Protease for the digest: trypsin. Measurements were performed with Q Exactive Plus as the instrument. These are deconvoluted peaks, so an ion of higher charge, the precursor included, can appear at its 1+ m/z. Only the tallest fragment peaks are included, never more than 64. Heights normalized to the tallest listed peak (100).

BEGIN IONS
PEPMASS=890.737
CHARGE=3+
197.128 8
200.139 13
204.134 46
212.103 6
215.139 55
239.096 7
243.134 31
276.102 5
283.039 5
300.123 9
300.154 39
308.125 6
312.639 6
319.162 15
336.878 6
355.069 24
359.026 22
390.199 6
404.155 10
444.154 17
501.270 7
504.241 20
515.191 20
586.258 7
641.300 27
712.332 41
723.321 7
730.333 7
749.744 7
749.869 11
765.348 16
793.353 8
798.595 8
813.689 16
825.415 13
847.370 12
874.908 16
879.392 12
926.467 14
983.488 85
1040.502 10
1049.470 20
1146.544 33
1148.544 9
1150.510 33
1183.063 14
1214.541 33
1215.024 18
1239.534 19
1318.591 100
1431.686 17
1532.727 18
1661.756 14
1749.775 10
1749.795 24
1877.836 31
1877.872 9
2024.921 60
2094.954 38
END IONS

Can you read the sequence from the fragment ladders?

Charge 3+ and m/z 890.737 put the neutral mass of the precursor at 2669.189 Da.

y ladder, read from the C-terminal end, beginning with water plus a proton (19.018):
y2 204.134: +185.116 = a gap that may be G + K (this step gives no order)
y3 319.162: +115.028 = D
y4 390.199: +71.037 = A
y5 504.241: +114.042 = N
y6 641.300: +137.059 = H
y7 712.332: +71.032 = A
y8 825.415: +113.083 = L/I
y9 926.467: +101.052 = T
y10 983.488: +57.021 = G
y11 1146.544: +163.056 = Y
y? 1318.591: +172.047 = a gap that may be D + G (this step gives no order)
y? 1431.686: +113.095 = L/I
y? 1532.727: +101.041 = T
y? 1661.756: +129.029 = E
y? 1877.836: +216.080 = a gap that may be C + L/I, or D + T, or E + S (this step gives no order)
y? 2024.921: +147.085 = F
Subtract the last y ion from the whole peptide (MH+): 645.28 = a stretch of undetermined residues

From a start of one proton (1.007), the b ions read from the N-terminal end:
b2 243.134: +242.127 = a gap that may be E + L/I, or K + N (this step gives no order)
b3 300.154: +57.020 = G
b? 793.353: +493.199 = a stretch of undetermined residues
b? 1239.534: +446.181 = a stretch of undetermined residues

The complement of y 2024.921 lies 346.13 from b 300.154: a stretch of undetermined residues

So far the sequence reads [242.127 Da]G[346.13 Da]F[216.080 Da]ETL[172.047 Da]YGTLAHNAD[185.116 Da], with masses in place of the unread parts. I and L are not distinguished.

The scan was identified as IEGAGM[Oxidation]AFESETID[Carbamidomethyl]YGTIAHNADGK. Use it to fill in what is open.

242.127 = IE (calculated 242.127)
346.13 = AGM[Oxidation]A (calculated 346.131)
216.080 = ES (calculated 216.075)
172.047 = D[Carbamidomethyl] (calculated 172.048)
185.116 = GK (calculated 185.116)
The whole peptide comes to 2669.192 Da, against 2669.189 measured.

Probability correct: 0.90
Explained peaks:
* 204.134 = y2
* 215.139 = a2
* 243.134 = b2
* 276.102 = internal AGM[Oxidation]
* 300.154 = b3
* 312.639 = y6-17^2
* 319.162 = y3
* 390.199 = y4
* 504.241 = y5
* 641.300 = y6
* 712.332 = y7
* 793.353 = b8
* 825.415 = y8
* 874.908 = y16^2
* 926.467 = y9
* 983.488 = y10
* 1146.544 = y11
* 1150.510 = y21^2
* 1214.541 = y23^2
* 1239.534 = b12
* 1318.591 = y12
* 1431.686 = y13
* 1532.727 = y14
* 1661.756 = y15
* 1877.836 = y17
* 2024.921 = y18